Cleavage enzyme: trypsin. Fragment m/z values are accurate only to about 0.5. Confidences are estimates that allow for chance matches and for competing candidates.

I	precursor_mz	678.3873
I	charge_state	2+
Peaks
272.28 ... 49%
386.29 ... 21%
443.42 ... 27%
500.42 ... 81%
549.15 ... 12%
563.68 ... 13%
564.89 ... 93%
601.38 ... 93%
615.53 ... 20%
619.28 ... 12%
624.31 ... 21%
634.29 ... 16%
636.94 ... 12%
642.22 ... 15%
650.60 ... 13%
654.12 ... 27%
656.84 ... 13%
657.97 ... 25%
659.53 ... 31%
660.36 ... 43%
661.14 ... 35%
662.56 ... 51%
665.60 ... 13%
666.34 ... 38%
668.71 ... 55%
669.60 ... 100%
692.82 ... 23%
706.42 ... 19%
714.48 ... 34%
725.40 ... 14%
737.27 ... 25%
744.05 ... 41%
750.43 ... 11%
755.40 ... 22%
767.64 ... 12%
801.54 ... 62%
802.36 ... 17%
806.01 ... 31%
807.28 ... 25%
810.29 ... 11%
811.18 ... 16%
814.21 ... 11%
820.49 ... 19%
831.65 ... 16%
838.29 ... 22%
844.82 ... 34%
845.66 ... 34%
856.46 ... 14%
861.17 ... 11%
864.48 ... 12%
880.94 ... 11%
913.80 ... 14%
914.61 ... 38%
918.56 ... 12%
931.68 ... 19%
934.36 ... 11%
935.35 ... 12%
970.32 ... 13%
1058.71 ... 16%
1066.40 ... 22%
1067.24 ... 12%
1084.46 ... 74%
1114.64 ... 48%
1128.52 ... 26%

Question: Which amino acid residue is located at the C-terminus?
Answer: Residue: arginine (R).

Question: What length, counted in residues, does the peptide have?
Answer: A total of 13 residues.

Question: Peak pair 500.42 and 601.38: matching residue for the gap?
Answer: Gap: 100.96 | Match: threonine (T) | Residue mass: 101.05

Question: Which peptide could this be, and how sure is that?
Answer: IQSILSLTGGNPR
Confidence: 0.99
Close rivals: nothing close

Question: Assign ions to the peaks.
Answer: 272.28 (y2); 386.29 (y3); 443.42 (y4); 500.42 (y5); 601.38 (y6); 714.48 (y7); 801.54 (y8); 914.61 (y9); 1114.64 (y11); 856.46 (b8); 669.60 (parent-H2O^2); 802.36 (y8 iso1)

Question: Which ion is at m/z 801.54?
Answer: m/z 801.54 is y8: the last 8 residues (SLTGGNPR), charge 1+.